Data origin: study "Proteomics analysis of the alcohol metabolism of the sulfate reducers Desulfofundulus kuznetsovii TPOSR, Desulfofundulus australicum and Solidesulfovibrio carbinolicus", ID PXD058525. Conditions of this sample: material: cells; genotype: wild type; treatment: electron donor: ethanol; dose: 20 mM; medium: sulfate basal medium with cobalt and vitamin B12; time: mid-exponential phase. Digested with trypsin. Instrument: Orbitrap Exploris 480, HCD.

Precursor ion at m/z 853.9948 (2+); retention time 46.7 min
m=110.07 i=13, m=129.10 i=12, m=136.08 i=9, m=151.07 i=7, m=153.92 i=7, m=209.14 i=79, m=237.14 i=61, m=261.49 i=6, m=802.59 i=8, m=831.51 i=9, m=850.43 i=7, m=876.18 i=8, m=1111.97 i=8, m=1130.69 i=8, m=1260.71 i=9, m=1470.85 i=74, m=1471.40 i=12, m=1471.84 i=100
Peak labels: 1260.71 -> y12+, 1470.85 -> y14+ +PL, 237.14 -> b2+ +HV, 209.14 -> a2+, 110.07 -> imm H, 1471.84 -> y14+ isotope
Hits:
* HVPLMAEVLALTGLSR (possible)